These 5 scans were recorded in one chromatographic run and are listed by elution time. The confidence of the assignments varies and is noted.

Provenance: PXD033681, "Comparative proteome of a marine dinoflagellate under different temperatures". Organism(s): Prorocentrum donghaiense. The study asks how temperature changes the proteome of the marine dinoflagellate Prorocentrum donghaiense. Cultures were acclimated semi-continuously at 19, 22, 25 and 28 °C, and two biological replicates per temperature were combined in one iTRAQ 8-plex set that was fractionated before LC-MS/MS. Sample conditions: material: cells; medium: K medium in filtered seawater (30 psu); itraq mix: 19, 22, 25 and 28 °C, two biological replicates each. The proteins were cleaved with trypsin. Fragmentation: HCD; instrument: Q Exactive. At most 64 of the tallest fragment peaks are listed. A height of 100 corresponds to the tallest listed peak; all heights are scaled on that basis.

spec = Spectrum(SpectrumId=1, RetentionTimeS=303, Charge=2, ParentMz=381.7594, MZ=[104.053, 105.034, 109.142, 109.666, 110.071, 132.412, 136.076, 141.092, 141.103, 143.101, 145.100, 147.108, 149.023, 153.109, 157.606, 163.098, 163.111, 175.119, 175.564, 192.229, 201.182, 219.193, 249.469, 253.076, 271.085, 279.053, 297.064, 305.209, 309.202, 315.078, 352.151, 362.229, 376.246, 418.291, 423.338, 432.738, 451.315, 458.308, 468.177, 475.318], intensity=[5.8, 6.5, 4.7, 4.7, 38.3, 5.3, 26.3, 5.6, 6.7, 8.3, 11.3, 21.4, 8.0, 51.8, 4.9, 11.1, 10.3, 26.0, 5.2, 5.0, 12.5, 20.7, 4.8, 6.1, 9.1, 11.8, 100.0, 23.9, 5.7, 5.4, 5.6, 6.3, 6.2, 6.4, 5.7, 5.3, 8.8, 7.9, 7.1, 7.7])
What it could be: unassigned
Observed mass: 761.504 Da

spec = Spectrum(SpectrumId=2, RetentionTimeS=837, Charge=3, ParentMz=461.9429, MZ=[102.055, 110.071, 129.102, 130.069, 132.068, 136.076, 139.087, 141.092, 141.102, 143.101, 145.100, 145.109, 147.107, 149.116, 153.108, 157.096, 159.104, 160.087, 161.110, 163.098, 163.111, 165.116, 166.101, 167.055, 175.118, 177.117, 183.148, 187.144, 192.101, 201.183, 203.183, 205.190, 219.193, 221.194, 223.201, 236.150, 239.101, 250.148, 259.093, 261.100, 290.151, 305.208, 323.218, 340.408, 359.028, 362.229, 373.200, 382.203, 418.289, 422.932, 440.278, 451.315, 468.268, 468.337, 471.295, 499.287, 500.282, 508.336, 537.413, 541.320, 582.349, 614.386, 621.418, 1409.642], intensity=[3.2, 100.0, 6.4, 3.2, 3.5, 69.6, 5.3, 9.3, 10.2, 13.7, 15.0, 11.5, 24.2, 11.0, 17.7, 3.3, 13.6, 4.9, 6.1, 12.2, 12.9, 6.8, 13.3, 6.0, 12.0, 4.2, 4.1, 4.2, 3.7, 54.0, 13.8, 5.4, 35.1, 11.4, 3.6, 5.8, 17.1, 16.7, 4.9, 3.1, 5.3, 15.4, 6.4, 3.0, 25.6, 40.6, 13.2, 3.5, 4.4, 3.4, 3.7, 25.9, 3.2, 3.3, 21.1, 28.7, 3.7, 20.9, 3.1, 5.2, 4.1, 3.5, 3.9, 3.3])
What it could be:
1) (itraq8)-GHYTIGK(itraq8) 55%
2) none of these 45%
Observed mass: 1382.807 Da
Fragment matches: y1+ at 451.315; y2+ at 508.336; y3+ at 621.418; b1+ at 362.229; b2+ at 499.287; b2++ at 250.148; b4++ at 382.203; b4-H2O++ at 373.200; a2+ at 471.295; Imm-H at 110.071; Imm-Y at 136.076; tag ion at 305.208

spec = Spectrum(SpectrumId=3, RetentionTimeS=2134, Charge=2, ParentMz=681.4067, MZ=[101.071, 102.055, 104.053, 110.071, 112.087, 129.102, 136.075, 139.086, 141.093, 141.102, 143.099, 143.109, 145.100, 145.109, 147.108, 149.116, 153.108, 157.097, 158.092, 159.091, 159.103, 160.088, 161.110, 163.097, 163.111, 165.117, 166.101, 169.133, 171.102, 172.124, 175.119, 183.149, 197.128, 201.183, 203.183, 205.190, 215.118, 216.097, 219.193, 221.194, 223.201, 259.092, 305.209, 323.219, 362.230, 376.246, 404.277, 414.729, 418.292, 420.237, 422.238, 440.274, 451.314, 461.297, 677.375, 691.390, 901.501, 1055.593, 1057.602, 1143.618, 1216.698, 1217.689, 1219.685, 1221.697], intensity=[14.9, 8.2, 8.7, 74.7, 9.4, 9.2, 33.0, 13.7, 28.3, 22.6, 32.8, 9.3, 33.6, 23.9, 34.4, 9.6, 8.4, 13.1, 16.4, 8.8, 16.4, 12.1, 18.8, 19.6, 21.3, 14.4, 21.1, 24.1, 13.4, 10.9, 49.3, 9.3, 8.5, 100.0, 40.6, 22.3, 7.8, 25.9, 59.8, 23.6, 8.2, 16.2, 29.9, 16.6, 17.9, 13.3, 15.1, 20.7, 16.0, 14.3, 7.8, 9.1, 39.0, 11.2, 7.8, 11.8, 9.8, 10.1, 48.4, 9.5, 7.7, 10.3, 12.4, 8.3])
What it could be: not identified
Observed mass: 1360.799 Da

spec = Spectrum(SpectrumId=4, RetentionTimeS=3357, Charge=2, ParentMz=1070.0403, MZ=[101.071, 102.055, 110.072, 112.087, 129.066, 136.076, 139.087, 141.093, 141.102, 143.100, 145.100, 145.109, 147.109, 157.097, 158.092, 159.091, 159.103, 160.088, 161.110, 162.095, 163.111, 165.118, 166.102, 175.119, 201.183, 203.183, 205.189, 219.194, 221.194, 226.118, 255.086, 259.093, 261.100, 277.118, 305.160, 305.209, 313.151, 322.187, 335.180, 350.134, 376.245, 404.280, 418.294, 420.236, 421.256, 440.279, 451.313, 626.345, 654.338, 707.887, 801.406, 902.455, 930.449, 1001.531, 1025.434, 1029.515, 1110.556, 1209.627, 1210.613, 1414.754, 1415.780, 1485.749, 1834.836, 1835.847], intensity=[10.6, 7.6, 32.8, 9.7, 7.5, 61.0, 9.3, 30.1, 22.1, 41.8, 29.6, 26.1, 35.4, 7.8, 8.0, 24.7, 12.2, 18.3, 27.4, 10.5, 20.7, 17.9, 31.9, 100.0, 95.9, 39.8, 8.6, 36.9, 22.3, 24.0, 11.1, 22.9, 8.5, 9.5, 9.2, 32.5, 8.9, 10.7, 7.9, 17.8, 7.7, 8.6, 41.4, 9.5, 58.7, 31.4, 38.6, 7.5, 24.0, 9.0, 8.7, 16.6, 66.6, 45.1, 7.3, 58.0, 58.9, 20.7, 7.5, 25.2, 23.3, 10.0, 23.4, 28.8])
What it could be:
1) (itraq8)-YGEFEVPQSVYDVFR 90%
Mods: an iTRAQ 8-plex tag on the N-terminus; Calculated mass: 2138.0627 Da; Bond coverage: 7 of 14; Observed mass: 2138.066 Da
Fragment matches: y1+ at 175.119; y2+ at 322.187; y3+ at 421.256; y9+ at 1110.556; y10+ at 1209.627; b3+ at 654.338; b4+ at 801.406; b5+ at 930.449; b6+ at 1029.515; y1-NH3+ at 158.092; y2-NH3+ at 305.160; a1+ at 440.279; a3+ at 626.345; a5+ at 902.455; int. PQS at 313.151; Imm-Q at 101.071; Imm-E at 102.055; Imm-R-NH3 at 112.087; Imm-Y at 136.076

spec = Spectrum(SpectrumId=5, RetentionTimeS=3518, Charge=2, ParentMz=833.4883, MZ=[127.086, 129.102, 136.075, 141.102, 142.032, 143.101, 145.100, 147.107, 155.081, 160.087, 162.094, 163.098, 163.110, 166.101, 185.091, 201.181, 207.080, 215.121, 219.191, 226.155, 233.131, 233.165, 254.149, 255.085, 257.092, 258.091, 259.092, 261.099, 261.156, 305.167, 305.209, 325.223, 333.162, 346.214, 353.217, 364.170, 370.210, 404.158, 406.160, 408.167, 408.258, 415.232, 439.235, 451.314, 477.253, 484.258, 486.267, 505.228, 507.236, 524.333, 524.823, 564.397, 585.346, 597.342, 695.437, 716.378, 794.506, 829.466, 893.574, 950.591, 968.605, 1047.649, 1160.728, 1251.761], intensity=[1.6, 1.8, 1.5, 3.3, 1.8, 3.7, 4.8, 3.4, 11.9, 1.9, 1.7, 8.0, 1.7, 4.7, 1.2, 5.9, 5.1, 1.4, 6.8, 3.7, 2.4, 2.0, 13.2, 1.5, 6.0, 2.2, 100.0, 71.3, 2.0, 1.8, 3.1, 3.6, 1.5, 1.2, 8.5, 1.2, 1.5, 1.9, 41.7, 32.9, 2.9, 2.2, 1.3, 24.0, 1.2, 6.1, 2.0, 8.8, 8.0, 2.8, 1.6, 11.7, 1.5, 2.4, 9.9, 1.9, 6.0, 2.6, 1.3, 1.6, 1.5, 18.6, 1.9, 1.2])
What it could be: unknown
Observed mass: 1664.962 Da